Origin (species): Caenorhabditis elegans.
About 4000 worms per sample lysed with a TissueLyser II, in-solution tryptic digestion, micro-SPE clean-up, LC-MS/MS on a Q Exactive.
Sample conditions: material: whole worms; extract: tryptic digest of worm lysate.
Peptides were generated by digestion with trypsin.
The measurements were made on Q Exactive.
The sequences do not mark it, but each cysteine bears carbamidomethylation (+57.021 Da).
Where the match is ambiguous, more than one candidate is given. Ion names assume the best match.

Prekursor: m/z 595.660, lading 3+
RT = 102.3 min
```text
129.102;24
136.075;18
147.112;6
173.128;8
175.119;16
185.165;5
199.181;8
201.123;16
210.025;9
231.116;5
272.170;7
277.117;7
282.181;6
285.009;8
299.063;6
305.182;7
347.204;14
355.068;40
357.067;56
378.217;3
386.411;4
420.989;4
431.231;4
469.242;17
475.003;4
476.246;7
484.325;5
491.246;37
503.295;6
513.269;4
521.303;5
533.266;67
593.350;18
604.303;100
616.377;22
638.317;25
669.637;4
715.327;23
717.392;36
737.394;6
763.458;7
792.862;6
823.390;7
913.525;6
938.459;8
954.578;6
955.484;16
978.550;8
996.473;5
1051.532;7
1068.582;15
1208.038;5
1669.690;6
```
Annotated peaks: 175.119: y1 +R; 347.204: y3 +TA; 476.246: y4 +E; 533.266: y5 +G; 604.303: y6 +A; 717.392: y7 +I; 513.269: b5; 955.484: b10; 1068.582: b11 +L; 737.394: b7-NH3; 938.459: b10-NH3; 1051.532: b11-NH3
Sequences that fit:
* IGVENLQGSGLIAGETAR: 90%
PTMs: none; Chemical formula: C75H129N23O27; Matched intensity: 39%; Cleavages seen: 8 of 17; Protein's organism: Caenorhabditis elegans; Order taken from the database: I1-N5, L6-G10, T16-A17